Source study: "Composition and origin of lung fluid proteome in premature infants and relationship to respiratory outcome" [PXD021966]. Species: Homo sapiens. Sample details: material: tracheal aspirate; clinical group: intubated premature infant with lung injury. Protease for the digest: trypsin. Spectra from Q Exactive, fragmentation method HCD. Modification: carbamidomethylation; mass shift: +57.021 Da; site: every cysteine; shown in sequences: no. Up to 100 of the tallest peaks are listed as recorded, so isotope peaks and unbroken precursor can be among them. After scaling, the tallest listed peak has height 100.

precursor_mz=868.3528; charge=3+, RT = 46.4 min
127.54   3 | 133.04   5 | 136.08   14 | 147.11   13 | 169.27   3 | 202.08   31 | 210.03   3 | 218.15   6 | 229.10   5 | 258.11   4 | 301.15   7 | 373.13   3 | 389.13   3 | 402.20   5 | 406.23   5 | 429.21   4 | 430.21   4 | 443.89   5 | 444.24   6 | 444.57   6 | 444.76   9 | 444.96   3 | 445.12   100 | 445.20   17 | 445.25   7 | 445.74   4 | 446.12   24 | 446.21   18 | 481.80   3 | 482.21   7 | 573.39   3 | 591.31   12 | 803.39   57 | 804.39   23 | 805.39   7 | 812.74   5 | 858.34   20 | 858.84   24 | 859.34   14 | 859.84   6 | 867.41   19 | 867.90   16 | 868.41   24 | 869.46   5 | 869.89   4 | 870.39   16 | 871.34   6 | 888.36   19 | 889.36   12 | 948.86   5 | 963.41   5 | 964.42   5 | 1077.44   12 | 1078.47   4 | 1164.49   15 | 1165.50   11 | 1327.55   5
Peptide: SNVQEDSQPMCYSNCPDGQSTAK
Match confidence: 99%
Other contenders: none
Chemical formula: C102H159N31O43S3
Calculated mass: 2602.0370 Da
Explained intensity: 50%
Backbone bonds with an ion: 13 of 22
Source protein: Intercellular adhesion molecule 1 (ICAM1, P05362)
Position in protein: 82-104
Organism: Homo sapiens
Observed mass: 2602.037 Da
Residues whose order the peaks leave open: S1-N2, E5-Q8, P9-C11, P16-D17, G18-Q19, S20-T21
Labelled peaks: 133.04 -> imm(C(cam)), 136.08 -> imm(Y), 147.11 -> y1, 202.08 -> b2, 218.15 -> y2, 229.10 -> internal-PM, 258.11 -> internal-QE, 301.15 -> b3, 373.13 -> internal-QED, 402.20 -> y8^2, 406.23 -> y4, 429.21 -> b4, 482.21 -> y9^2, 591.31 -> y6, 803.39 -> y8, 804.39 -> y8 13C, 858.34 -> y15^2, 858.84 -> y15^2 13C, 859.34 -> y15^2 13C2, 859.84 -> y15^2 13C3, 871.34 -> b8-NH3, 888.36 -> b8, 889.36 -> b8 13C, 963.41 -> y9, 964.42 -> y9 13C, 1077.44 -> y10, 1164.49 -> y11, 1327.55 -> y12